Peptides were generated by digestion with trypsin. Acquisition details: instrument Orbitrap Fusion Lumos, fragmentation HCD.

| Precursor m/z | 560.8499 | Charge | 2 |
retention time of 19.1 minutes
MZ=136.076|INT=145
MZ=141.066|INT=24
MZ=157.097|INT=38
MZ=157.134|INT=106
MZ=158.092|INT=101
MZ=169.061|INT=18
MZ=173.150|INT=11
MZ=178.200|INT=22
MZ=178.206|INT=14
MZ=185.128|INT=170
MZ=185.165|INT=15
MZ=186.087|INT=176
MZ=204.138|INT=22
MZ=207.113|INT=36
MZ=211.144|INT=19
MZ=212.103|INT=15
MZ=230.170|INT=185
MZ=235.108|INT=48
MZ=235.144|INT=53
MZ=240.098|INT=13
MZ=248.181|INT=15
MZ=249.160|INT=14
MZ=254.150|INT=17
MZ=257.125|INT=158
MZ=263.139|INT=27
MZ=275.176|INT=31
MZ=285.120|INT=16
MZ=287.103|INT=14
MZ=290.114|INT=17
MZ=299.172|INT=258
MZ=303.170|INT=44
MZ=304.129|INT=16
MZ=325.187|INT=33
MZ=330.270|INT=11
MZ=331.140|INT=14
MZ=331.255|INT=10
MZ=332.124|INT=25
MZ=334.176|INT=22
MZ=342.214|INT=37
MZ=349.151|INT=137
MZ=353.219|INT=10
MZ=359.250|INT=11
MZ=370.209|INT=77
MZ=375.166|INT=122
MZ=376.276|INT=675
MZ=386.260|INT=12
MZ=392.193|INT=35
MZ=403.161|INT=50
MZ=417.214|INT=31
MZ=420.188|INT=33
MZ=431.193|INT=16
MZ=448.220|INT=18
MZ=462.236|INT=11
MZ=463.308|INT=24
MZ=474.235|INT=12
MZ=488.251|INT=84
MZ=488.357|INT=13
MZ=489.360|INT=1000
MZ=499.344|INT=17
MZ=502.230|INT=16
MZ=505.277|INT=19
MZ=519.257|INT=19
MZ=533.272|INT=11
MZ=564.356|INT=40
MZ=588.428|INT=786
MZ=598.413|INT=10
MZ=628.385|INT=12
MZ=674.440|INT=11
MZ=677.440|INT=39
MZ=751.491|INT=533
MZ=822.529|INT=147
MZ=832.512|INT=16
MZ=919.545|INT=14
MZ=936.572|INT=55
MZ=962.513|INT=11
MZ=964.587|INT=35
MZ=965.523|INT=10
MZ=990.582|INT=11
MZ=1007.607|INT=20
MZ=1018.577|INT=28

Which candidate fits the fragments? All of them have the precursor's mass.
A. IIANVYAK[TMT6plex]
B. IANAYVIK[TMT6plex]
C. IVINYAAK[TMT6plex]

Option B.

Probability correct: 0.99
Peak identities:
ion	m/z
Imm-Y	136.076
a2	157.134
int AN-CO	158.092
b2	185.128
int AN	186.087
int AY-CO	207.113
tag ion	230.170
int AY	235.108
int YV-CO	235.144
int ANA	257.125
int YV	263.139
b3	299.172
int AYV	334.176
a4	342.214
int NAY	349.151
y1-NH3	359.250
b4	370.209
y1	376.276
int ANAY	420.188
int NAYV	448.220
y2	489.360
a5	505.277
b5	533.272
y3	588.428
y4	751.491
y5	822.529
y6-NH3	919.545
y6	936.572
y7-NH3	990.582
y7	1007.607